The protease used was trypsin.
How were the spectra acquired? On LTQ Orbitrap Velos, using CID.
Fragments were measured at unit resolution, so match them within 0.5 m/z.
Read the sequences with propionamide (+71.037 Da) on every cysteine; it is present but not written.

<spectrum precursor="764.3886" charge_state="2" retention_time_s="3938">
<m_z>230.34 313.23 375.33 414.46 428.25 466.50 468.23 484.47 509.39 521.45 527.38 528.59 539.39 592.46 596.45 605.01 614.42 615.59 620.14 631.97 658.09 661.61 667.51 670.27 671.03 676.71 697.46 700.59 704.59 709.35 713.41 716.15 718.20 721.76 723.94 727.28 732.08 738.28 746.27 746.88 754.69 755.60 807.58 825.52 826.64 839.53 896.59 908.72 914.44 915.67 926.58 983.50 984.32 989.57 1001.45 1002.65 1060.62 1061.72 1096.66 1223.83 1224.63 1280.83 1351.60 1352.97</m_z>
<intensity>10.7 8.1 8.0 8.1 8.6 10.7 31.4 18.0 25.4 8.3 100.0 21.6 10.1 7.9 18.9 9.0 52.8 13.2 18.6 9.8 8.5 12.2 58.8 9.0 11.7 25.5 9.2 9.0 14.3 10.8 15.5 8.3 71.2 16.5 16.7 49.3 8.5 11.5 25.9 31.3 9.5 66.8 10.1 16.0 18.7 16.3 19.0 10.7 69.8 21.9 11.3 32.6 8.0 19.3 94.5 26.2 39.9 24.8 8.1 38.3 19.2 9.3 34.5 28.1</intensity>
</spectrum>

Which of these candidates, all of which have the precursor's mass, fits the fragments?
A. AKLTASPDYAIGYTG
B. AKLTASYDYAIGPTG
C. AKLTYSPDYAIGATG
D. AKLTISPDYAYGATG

AKLTISPDYAYGATG, choice D. Matching b and y ions: 6 for A, 5 for B, 7 for C and 16 for D.

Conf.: very strong
Assigned peaks:
ion	m/z
b3	313.23
y5	468.23
b5-H2O	509.39
b5	527.38
y6	539.39
b6-H2O	596.45
b6	614.42
b6 M+1	615.59
prec-H2O 2+	755.60
b8	826.64
y9	914.44
b9	989.57
y10	1001.45
b10	1060.62
b10 M+1	1061.72
b11	1223.83
b11 M+1	1224.63
b12	1280.83
b13	1351.60